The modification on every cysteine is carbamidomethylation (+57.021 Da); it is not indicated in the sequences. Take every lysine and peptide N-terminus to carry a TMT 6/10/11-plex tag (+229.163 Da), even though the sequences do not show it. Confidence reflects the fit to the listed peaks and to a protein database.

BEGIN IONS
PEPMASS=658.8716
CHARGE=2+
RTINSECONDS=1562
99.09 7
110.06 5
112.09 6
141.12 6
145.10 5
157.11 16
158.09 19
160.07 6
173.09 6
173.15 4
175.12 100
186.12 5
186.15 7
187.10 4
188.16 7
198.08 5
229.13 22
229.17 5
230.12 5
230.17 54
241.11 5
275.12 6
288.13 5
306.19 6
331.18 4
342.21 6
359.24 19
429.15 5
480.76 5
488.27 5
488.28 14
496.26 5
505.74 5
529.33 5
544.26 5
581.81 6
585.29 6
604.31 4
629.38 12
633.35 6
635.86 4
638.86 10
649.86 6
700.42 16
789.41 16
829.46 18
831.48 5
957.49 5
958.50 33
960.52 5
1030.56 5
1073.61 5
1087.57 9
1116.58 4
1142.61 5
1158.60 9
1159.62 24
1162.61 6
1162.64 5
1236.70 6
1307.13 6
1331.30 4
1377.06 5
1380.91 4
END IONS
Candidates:
1) GGALTAEELAR (prob. 99%)
PTMs: only the fixed ones; Molecular formula: C53[13C]4H98N15[15N]O19; Mass error: -0.9 ppm; Matched intensity: 59%; Bonds covered: 7 of 10
Matched peaks:
mz,ion
175.12,y1
230.17,whole tag
958.50,b8
229.13,y2-NH3
158.09,y1-NH3
359.24,y3
829.46,b7
157.11,y1-H2O
789.41,y7
700.42,b6
488.28,y4
629.38,b5
342.21,y3-NH3
173.09,internal-TA
649.86,p-H2O^2
112.09,R-NH3 immonium
145.10,internal-TA-CO
1030.56,y10
1142.61,b10

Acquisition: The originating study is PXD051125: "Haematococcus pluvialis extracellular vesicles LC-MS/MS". Experimental condition: organism: Haematococcus pluvialis; material: extracellular vesicles from culture medium; treatment: high light (350 µmol/m2/s) and sodium acetate (45 mM) stress; extract: exosome protein extraction kit, tryptic peptides; method: TMT labelling, HPLC fractionation, LC-MS/MS. The proteins had been digested by trypsin.